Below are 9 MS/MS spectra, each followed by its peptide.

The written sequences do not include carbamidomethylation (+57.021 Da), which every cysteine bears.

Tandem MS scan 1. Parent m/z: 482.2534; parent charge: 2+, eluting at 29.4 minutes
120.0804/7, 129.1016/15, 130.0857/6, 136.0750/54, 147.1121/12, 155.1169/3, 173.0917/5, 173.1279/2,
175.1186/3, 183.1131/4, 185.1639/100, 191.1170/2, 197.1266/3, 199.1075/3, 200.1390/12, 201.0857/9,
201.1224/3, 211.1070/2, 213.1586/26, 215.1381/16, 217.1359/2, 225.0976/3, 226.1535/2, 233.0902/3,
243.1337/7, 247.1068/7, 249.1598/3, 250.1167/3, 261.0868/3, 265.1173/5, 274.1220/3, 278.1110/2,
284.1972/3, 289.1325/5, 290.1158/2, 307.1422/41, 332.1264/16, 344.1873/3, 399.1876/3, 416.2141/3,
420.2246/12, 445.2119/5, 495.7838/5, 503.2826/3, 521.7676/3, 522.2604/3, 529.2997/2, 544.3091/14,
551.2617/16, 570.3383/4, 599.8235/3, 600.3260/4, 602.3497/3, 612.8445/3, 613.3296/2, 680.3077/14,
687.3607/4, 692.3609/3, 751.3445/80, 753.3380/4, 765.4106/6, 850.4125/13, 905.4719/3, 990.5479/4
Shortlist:
  LVAEMICK	very high, 99%
Chemical formula: C41H74N10O12S2
Intensity explained: 62%
Order not fixed by the main ion series: none
Annotation:
- 147.11: y(1)
- 307.14: y(2)
- 420.22: y(3)
- 551.26: y(4)
- 680.31: y(5)
- 751.34: y(6)
- 850.41: y(7)
- 213.16: b(2)
- 284.20: b(3)
- 129.10: y(1)-18
- 130.09: y(1)-17
- 289.13: y(2)-18
- 290.12: y(2)-17
- 185.16: a(2)
- 173.09: internal AE-28
- 201.09: internal AE
- 261.09: internal EM
- 274.12: internal IC
- 332.13: internal AEM
- 445.21: internal AEMI

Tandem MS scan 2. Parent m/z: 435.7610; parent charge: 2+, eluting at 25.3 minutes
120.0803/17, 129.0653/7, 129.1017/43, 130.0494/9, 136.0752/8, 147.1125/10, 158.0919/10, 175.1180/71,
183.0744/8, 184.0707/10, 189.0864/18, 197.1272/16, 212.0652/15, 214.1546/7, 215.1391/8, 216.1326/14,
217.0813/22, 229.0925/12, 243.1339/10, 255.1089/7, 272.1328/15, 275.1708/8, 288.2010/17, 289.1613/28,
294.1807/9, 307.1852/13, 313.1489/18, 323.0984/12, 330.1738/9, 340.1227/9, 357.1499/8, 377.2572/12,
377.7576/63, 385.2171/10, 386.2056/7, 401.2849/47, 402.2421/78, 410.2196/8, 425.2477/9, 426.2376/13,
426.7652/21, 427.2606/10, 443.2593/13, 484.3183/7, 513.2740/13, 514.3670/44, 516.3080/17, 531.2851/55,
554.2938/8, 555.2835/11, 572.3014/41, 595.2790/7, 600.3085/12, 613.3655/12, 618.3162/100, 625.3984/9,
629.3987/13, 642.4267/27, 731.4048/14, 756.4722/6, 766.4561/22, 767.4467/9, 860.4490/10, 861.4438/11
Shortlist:
  NNQILLR	very high, 99%
Chemical formula: C37H67N13O11
Intensity explained: 23%
Order not fixed by the main ion series: none
Annotation:
- 175.12: y(1)
- 288.20: y(2)
- 401.28: y(3)
- 514.37: y(4)
- 642.43: y(5)
- 756.47: y(6)
- 229.09: b(2)
- 357.15: b(3)
- 158.09: y(1)-17
- 625.40: y(5)-17
- 212.07: b(2)-17
- 340.12: b(3)-17

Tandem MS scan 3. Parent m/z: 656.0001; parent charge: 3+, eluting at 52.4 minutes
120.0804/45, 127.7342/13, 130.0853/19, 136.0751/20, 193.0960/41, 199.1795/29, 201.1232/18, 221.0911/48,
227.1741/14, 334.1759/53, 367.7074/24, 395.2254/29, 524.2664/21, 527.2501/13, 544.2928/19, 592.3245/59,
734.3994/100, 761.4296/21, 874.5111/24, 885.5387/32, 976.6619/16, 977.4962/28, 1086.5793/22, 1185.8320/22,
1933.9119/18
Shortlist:
  GYLVAQDELDQPLETFK	high, 90%
Chemical formula: C89H136N20O30
Intensity explained: 57%
Order not fixed by the main ion series: G1-Y2, V4-L9, D10-Q11, P12-L13, T15-K17
Annotation:
- 395.23: y(3)
- 524.27: y(4)
- 734.40: y(6)
- 367.71: y(6)^2
- 977.50: y(8)
- 221.09: b(2)
- 334.18: b(3)
- 130.09: y(1)-17
- 193.10: a(2)
- 120.08: immonium F
- 136.08: immonium Y

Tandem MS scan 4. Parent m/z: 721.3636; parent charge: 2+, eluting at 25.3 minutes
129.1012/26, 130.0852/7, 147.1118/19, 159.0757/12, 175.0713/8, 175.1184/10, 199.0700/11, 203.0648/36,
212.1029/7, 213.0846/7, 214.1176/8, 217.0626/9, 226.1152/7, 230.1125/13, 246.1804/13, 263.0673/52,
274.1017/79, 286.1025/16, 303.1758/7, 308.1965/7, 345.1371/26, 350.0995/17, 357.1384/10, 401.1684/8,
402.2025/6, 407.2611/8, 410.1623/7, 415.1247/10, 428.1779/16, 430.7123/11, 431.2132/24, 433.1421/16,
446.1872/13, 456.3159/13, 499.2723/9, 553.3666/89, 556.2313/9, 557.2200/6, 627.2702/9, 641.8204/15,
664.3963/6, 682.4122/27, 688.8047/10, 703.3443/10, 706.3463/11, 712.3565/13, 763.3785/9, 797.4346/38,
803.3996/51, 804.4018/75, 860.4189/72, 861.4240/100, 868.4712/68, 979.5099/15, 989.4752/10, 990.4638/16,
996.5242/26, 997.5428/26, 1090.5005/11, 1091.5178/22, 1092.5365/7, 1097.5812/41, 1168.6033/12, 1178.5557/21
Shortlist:
  SDAATQADEPPIVK	very high, 99%
Chemical formula: C61H100N16O24
Intensity explained: 47%
Order not fixed by the main ion series: S1-D2, P11-I12
Annotation:
- 147.11: y(1)
- 246.18: y(2)
- 456.32: y(4)
- 553.37: y(5)
- 682.41: y(6)
- 797.43: y(7)
- 868.47: y(8)
- 996.52: y(9)
- 1097.58: y(10)
- 1168.60: y(11)
- 203.06: b(2)
- 274.10: b(3)
- 345.14: b(4)
- 446.19: b(5)
- 129.10: y(1)-18
- 130.09: y(1)-17
- 664.40: y(6)-18
- 979.51: y(9)-17
- 428.18: b(5)-18
- 556.23: b(6)-18
- 557.22: b(6)-17
- 627.27: b(7)-18
- 175.07: a(2)
- 712.36: p-18^2
- 212.10: internal TQ-18
- 230.11: internal TQ
- 308.20: internal PPI
- 407.26: internal PPIV

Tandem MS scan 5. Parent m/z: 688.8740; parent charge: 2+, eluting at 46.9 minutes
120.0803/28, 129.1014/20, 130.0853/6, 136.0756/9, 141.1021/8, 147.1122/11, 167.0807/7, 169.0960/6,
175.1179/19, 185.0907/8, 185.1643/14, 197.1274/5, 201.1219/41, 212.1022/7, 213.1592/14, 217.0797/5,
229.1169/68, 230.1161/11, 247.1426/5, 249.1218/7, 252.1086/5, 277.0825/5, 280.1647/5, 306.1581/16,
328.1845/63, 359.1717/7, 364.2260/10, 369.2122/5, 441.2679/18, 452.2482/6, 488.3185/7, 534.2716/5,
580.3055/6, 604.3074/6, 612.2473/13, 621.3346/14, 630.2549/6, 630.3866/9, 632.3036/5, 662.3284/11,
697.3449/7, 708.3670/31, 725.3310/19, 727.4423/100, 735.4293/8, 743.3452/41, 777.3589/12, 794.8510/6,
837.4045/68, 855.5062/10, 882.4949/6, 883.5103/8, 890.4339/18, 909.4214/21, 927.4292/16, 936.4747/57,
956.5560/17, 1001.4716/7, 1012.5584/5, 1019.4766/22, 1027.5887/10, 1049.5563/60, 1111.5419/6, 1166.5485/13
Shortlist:
  DLVLVESPYSVR	very high, 99%
Chemical formula: C62H101N15O20
Intensity explained: 46%
Order not fixed by the main ion series: D1-L2, P8-V11
Annotation:
- 175.12: y(1)
- 621.33: y(5)
- 708.37: y(6)
- 837.40: y(7)
- 936.47: y(8)
- 1049.56: y(9)
- 229.12: b(2)
- 328.18: b(3)
- 441.27: b(4)
- 604.31: y(5)-17
- 201.12: a(2)
- 167.08: internal SP-18
- 185.09: internal SP
- 185.16: internal LV-28
- 213.16: internal LV
- 217.08: internal ES
- 136.08: immonium Y

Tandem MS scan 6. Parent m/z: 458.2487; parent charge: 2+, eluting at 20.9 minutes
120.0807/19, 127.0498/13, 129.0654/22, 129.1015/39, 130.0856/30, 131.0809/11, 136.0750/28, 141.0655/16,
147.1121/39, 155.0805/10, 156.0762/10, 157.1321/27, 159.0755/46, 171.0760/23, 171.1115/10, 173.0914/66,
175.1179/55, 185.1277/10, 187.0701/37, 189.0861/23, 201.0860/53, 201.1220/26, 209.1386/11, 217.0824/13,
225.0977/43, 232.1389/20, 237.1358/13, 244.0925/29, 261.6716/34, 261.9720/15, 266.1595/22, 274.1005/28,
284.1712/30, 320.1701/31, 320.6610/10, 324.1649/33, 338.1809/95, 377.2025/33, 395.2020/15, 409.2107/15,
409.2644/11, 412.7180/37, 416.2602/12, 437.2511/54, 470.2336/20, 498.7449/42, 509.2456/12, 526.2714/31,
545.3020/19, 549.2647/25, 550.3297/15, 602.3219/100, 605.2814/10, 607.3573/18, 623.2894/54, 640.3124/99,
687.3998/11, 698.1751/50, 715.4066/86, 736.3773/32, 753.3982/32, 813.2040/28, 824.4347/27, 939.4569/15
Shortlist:
  AELGEQLR	very high, 99%
Chemical formula: C38H66N12O14
Intensity explained: 20%
Order not fixed by the main ion series: A1-E2, Q6-L7
Annotation:
- 175.12: y(1)
- 416.26: y(3)
- 545.30: y(4)
- 602.32: y(5)
- 715.41: y(6)
- 201.09: b(2)
- 173.09: a(2)

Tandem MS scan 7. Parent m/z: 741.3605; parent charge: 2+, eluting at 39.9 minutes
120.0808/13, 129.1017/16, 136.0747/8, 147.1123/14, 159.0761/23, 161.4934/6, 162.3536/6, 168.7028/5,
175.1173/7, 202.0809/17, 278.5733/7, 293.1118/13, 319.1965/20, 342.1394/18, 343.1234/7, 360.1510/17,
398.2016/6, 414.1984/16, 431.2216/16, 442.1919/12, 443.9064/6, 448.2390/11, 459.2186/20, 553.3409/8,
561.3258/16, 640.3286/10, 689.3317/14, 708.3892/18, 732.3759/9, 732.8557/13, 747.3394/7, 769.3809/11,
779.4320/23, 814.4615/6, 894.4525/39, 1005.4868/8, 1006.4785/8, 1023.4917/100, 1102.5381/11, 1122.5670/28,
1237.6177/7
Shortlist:
  TGSNVEDAFLETAK	very high, 99%
Chemical formula: C63H100N16O25
Intensity explained: 72%
Order not fixed by the main ion series: T1-G2, S3-N4, T12-A13
Annotation:
- 147.11: y(1)
- 319.20: y(3)
- 448.24: y(4)
- 561.33: y(5)
- 708.39: y(6)
- 779.43: y(7)
- 894.45: y(8)
- 1023.49: y(9)
- 1122.57: y(10)
- 159.08: b(2)
- 360.15: b(4)
- 459.22: b(5)
- 129.10: y(1)-18
- 1005.49: y(9)-18
- 1006.48: y(9)-17
- 342.14: b(4)-18
- 343.12: b(4)-17
- 442.19: b(5)-17
- 431.22: a(5)
- 202.08: internal SN
- 120.08: immonium F

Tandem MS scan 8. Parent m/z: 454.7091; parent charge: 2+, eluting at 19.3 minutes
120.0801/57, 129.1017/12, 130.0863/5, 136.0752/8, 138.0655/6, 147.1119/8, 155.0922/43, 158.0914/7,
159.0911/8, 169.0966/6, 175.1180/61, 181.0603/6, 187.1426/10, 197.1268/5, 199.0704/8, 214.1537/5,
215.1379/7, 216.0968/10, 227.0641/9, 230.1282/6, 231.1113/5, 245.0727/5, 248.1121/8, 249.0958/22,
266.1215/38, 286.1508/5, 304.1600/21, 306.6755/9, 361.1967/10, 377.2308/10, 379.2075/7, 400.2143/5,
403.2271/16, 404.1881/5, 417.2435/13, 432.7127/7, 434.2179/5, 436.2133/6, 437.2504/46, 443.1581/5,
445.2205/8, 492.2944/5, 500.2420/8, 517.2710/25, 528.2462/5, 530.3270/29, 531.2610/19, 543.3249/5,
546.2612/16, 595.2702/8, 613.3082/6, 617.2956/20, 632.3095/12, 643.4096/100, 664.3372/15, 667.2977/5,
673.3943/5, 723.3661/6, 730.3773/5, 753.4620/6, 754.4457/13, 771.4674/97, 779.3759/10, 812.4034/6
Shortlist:
  EDFNVER	very high, 99%
Chemical formula: C38H57N11O15
Intensity explained: 24%
Order not fixed by the main ion series: E1-D2
Annotation:
- 175.12: y(1)
- 304.16: y(2)
- 403.23: y(3)
- 517.27: y(4)
- 664.34: y(5)
- 245.07: b(2)
- 158.09: y(1)-17
- 286.15: y(2)-18
- 500.24: y(4)-17
- 227.06: b(2)-18
- 120.08: immonium F

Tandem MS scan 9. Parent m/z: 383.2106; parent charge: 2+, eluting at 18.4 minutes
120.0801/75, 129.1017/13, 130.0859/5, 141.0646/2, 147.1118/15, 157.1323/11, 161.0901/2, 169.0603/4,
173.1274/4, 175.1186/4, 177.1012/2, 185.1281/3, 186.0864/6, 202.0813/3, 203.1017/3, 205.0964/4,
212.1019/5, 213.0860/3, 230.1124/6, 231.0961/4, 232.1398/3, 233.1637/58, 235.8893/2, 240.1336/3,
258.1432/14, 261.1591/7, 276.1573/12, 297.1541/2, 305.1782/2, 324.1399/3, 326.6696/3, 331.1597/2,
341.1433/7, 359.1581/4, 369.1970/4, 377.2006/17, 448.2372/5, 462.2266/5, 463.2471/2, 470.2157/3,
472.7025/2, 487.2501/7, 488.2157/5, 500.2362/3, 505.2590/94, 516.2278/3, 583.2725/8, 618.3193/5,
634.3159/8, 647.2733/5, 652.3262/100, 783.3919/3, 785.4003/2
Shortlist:
  IFGATEK	very high, 99%
Chemical formula: C35H56N8O11
Intensity explained: 80%
Order not fixed by the main ion series: none
Annotation:
- 147.11: y(1)
- 276.16: y(2)
- 377.20: y(3)
- 448.24: y(4)
- 505.26: y(5)
- 652.33: y(6)
- 326.67: y(6)^2
- 261.16: b(2)
- 129.10: y(1)-18
- 130.09: y(1)-17
- 258.14: y(2)-18
- 487.25: y(5)-18
- 634.32: y(6)-18
- 233.16: a(2)
- 177.10: internal FG-28
- 203.10: internal TE-28
- 205.10: internal FG
- 212.10: internal GAT-18
- 213.09: internal TE-18
- 230.11: internal GAT
- 231.10: internal TE
- 120.08: immonium F

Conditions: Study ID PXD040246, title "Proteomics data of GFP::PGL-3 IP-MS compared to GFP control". This one is from Caenorhabditis elegans. Immunoprecipitation-mass spectrometry was used to identify protein components of PGL granules in heat-stressed Caenorhabditis elegans embryos. GFP::PGL-3 was pulled down with GFP-Trap beads from extracts of embryos grown at 26 °C and compared with a GFP-only control pull-down. Experimental condition: material: embryos; treatment: heat stress (26 °C); extract: GFP-Trap immunoprecipitation. Enzymatic digestion was performed using trypsin. Instrument: Orbitrap Exploris 480, HCD.